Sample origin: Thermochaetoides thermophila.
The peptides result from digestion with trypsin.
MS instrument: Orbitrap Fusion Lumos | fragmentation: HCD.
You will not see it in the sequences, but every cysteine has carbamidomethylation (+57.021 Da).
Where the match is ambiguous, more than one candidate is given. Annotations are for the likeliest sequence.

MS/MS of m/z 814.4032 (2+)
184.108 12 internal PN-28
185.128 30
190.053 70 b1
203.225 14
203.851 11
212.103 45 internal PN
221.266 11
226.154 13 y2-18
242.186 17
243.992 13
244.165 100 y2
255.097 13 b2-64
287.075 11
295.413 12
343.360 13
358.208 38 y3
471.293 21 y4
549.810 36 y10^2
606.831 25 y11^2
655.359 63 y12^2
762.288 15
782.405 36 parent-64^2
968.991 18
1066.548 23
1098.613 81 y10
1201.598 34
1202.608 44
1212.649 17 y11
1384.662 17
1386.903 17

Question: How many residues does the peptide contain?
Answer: Length: 14 residues.

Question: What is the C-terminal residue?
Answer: K, lysine.

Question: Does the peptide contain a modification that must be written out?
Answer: Yes. Modification list: acetylation on the N-terminus and oxidation on M1.

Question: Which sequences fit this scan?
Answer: (ac)-M(ox)EPNPSSKDIINPK [99%]

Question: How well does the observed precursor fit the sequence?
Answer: Expected m/z 814.4034; deviation -0.3 ppm.